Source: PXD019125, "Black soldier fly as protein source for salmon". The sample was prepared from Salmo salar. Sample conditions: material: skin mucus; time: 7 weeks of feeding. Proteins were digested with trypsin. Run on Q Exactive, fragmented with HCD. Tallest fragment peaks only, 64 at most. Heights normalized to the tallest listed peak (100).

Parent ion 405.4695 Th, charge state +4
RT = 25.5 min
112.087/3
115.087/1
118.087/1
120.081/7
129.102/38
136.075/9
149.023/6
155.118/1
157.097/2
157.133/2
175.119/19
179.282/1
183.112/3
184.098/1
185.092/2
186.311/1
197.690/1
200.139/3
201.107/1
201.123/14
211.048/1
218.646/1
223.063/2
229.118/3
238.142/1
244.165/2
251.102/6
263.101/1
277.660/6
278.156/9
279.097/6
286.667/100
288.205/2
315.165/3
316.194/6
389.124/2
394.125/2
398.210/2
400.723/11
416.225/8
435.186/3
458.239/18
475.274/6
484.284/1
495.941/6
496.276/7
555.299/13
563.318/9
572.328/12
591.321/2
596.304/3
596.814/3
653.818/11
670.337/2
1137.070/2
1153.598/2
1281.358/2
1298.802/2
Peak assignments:
- 175.119: y1
- 475.274: y4
- 238.142: y4^2
- 572.328: y5
- 286.667: y5^2
- 400.723: y7^2
- 458.239: y8^2
- 596.304: y10^2
- 653.818: y11^2
- 591.321: b5
- 555.299: y5-NH3
- 277.660: y5-H2O^2
- 278.156: y5-NH3^2
- 670.337: y6-NH3
- 157.133: a2
- 563.318: a5
- 157.097: int. PS-CO
- 185.092: int. PS
- 200.139: int. AK
- 201.123: int. LD-CO
- 229.118: int. LD
- 251.102: int. DY-CO
- 279.097: int. DY
- 315.165: int. AKD
- 112.087: imm(R-NH3)
- 136.075: imm(Y)
Best hit: IAKDYLDLDPSGRR
Certainty: very strong
Modified residues: none
Formula: C70H115N21O23
Theoretical neutral mass: 1617.8475 Da
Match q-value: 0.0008
Source protein: Gelsolin (LOC106584171, A0A1S3PAL0)
Position in protein: 667-680
Protein's organism: Salmo salar
Measured neutral mass: 1617.849 Da